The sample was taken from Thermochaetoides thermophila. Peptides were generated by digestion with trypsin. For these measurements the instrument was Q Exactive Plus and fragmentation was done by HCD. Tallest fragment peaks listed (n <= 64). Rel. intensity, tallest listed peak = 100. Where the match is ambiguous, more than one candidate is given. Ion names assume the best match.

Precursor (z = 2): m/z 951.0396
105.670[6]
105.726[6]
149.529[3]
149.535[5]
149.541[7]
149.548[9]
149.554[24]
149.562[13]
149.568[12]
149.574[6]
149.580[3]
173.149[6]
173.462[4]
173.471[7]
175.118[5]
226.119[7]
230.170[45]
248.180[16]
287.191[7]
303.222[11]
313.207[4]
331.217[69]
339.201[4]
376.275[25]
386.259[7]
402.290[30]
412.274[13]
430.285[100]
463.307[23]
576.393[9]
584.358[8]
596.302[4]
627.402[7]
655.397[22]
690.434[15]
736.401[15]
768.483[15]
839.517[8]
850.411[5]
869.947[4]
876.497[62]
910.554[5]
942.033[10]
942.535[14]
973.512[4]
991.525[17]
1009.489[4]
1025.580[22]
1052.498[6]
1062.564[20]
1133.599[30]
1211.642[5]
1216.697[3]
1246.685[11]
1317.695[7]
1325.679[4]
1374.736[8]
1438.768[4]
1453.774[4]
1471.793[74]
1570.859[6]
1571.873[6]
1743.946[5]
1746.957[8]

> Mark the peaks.
376.275 (y1), 463.307 (y2), 576.393 (y3), 690.434 (y4), 876.497 (y6), 991.525 (y7), 1062.564 (y8), 1133.599 (y9), 1246.685 (y10), 1374.736 (y12), 1471.793 (y13), 736.401 (y13++), 1570.859 (y14), 331.217 (b1), 430.285 (b2), 584.358 (b4), 655.397 (b5), 768.483 (b6), 839.517 (b7), 910.554 (b8), 1025.580 (b9), 1211.642 (b11), 1325.679 (b12), 1438.768 (b13), 973.512 (y7-H2O), 1453.774 (y13-H2O), 412.274 (b2-H2O), 303.222 (a1), 402.290 (a2), 627.402 (a5), 942.033 (prec-H2O++), 226.119 (internal PGA), 339.201 (internal PGAI), 230.170 (intact tag), 942.535 (prec-H2O++ M+1), 1571.873 (y14 M+1)

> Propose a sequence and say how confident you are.
[TMT6plex]-TVPGAIAADGENLSK[TMT6plex]
Match confidence: 99%
Not ruled out: none

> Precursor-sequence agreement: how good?
Theory gives m/z 951.0408; the error is then -1.3 ppm.

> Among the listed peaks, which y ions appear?
y1, y2, y3, y4, y6, y7, y8, y9, y10, y12, y13 and y14.

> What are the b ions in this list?
b1, b2, b4, b5, b6, b7, b8, b9, b11, b12 and b13.

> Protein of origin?
Eukaryotic translation initiation factor 2A (CTHT_0017410, G0S2J1, Chaetomium thermophilum), residues 508 to 522.